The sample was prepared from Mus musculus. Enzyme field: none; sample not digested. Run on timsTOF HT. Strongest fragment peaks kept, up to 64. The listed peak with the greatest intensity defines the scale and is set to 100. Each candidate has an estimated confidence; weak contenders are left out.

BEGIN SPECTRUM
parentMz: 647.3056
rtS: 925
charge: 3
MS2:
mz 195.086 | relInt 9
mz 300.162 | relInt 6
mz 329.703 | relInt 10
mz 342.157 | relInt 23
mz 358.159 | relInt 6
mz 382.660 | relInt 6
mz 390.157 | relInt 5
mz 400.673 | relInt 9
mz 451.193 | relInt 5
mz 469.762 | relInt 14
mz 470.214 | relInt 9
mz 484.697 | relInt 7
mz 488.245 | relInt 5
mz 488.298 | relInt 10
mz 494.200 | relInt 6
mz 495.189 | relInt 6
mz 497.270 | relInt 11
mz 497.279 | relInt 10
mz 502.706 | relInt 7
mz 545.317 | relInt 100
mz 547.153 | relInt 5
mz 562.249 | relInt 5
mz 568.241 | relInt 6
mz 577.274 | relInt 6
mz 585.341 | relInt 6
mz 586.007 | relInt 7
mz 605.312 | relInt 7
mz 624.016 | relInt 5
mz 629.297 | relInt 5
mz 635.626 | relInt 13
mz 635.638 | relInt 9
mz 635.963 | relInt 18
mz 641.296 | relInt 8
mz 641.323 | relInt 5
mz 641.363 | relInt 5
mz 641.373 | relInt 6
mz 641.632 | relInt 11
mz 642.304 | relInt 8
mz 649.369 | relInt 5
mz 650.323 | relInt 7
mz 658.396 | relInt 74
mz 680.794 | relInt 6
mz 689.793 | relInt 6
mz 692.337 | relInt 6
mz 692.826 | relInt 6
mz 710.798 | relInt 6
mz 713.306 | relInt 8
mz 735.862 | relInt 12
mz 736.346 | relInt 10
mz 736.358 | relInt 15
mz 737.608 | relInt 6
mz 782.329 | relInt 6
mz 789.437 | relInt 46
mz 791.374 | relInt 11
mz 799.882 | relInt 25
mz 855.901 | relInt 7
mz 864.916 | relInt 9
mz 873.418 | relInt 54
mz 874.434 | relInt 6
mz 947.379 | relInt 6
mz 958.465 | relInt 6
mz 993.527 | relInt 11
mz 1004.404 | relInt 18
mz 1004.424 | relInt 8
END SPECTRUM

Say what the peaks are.
b2 at 195.09, y6++ at 329.70, b3 at 342.16, b8-H2O++ at 400.67, b4 at 470.21, y4 at 488.30, b10-NH3++ at 494.20, y9++ at 497.27, b10++ at 502.71, y5 at 545.32, y11++ at 605.31, prec-H2O+++ at 641.30, y6-NH3 at 641.37, prec-NH3+++ at 641.63, y6 at 658.40, b13-NH3++ at 689.79, y13++ at 692.34, b7-H2O at 713.31, y14++ at 735.86, y14++ isotope at 736.36, b15-NH3++ at 782.33, y7 at 789.44, y15-NH3++ at 791.37, y15++ at 799.88, y16-NH3++ at 864.92, y16++ at 873.42, b9 at 947.38, y9 at 993.53, b10 at 1004.40

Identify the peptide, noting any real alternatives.
GHFQSSSSEGFMLGQKGR [0.99]

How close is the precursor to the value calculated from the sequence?
The theoretical value, m/z 647.3075, yields a relative error of -2.9 ppm.